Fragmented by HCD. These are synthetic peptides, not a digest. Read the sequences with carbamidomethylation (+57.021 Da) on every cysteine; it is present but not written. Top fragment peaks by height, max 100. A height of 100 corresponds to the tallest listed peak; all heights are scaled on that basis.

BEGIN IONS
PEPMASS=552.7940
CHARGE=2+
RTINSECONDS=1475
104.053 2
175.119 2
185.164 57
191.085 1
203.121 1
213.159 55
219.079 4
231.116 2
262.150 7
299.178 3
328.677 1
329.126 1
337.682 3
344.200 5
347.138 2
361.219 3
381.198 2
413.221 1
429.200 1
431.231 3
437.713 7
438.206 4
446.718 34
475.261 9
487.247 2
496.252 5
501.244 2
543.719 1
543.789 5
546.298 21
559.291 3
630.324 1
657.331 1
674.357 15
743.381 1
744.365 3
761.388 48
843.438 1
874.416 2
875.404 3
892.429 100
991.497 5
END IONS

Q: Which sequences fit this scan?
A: LVMSQANVSR
Estimated probability: 99%
Runners-up: none found

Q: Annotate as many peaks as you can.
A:
- imm(M), 104.053
- y1, 175.119
- a2, 185.164
- internal MS-CO, 191.085
- internal VM-CO, 203.121
- b2, 213.159
- internal MS, 219.079
- internal VM, 231.116
- y2, 262.150
- y6-H2O^2, 328.677
- internal MSQ-H2O, 329.126
- y6^2, 337.682
- b3, 344.200
- internal MSQ, 347.138
- y3, 361.219
- y7^2, 381.198
- b4-H2O, 413.221
- b4, 431.231
- y8-H2O^2, 437.713
- y8-NH3^2, 438.206
- y8^2, 446.718
- y4, 475.261
- y9-H2O^2, 487.247
- y9^2, 496.252
- parent-H2O^2, 543.789
- y5, 546.298
- b5, 559.291
- b6, 630.324
- y6-NH3, 657.331
- y6, 674.357
- y7-H2O, 743.381
- b7, 744.365
- y7, 761.388
- b8, 843.438
- y8-H2O, 874.416
- y8-NH3, 875.404
- y8, 892.429
- y9, 991.497

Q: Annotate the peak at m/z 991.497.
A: The peak at m/z 991.497 is the ion y9, which here means the last 9 residues (VMSQANVSR), charge 1+.